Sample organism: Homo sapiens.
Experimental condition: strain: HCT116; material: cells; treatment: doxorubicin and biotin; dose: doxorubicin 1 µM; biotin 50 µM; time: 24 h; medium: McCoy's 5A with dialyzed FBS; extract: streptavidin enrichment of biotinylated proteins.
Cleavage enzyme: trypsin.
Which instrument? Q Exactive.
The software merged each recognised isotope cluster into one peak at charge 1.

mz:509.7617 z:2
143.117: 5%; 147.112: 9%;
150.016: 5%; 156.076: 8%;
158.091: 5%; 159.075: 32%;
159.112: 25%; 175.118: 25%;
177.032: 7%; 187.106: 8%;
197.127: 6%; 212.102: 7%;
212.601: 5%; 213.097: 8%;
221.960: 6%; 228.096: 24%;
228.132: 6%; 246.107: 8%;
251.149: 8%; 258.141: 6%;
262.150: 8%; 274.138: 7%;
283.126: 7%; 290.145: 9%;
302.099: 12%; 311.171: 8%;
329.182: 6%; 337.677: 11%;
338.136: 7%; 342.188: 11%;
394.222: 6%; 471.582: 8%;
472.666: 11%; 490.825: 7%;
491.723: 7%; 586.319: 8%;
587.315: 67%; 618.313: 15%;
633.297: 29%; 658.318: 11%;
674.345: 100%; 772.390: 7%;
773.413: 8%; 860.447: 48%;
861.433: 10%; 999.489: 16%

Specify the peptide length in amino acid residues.
Peptide length = 10 residues.

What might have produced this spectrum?
SASVSPVESR (confident)

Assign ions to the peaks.
175.118 [y1], 262.150 [y2], 587.315 [y5], 674.345 [y6], 337.677 [y6++], 773.413 [y7], 860.447 [y8], 159.075 [b2], 246.107 [b3], 158.091 [y1-NH3], 228.096 [b3-H2O], 159.112 [SV-CO internal], 187.106 [SV internal], 197.127 [PV internal], 274.138 [SVS internal]

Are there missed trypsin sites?
No missed cleavages.